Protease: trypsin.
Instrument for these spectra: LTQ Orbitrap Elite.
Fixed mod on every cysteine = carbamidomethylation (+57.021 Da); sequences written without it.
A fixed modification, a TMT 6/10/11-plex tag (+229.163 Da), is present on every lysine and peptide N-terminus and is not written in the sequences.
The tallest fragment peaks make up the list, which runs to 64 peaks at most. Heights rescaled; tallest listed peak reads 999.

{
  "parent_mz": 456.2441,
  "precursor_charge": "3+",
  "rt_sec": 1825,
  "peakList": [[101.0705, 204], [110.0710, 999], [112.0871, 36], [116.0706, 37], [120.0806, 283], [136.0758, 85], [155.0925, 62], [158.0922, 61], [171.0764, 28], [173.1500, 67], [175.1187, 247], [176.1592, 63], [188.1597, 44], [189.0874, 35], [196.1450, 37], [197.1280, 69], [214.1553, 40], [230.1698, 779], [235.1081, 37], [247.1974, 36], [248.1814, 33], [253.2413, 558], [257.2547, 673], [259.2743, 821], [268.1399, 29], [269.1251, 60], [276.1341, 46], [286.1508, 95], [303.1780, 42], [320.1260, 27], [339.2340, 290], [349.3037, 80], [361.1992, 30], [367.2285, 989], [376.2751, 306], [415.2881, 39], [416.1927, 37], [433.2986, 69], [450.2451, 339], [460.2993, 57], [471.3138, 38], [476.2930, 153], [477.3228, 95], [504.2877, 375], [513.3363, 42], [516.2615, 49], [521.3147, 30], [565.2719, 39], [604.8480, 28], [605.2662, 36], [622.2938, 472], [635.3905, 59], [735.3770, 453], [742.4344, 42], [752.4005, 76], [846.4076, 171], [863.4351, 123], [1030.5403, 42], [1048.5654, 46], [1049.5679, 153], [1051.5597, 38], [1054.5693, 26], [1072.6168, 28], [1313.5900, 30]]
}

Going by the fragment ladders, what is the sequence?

At charge 3+, a precursor m/z of 456.2441 gives a neutral mass of 1365.710 Da.

In the y series, reading runs from the C-terminus and begins at water plus a proton (19.018):
y1 175.1187: +156.1009 = R
y2 303.1780: +128.0593 = Q
y3 450.2451: +147.0671 = F
y4 565.2719: +115.0268 = D
y5 622.2938: +57.0219 = G
y6 735.3770: +113.0832 = L/I
y7 863.4351: +128.0581 = Q
Step from the last y ion to MH+: 503.28 = tentatively H + H, after taking off the terminal +229.16

b series read N-terminus first; origin at a proton (1.007):
b1 367.2285: +366.2212 = H with the terminal +229.16
b2 504.2877: +137.0592 = H

HHQLGDFQR, calculated mass 1365.710 Da, is the peptide that was matched. These steps cannot tell L from I.

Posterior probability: 99%
Annotation: {"imm(H)": 110.0710, "b1": 367.2285, "intact tag": 230.1698, "y5": 622.2938, "y6": 735.3770, "b2": 504.2877, "y3": 450.2451, "a1": 339.2340, "imm(F)": 120.0806, "y1": 175.1187, "imm(Q)": 101.0705, "y7-NH3": 846.4076, "a2": 476.2930, "y7": 863.4351, "y2-NH3": 286.1508, "y1-NH3": 158.0922, "int. FQ": 276.1341, "y2": 303.1780, "y4": 565.2719, "imm(R-NH3)": 112.0871, "y5-NH3": 605.2662, "int. GDF": 320.1260}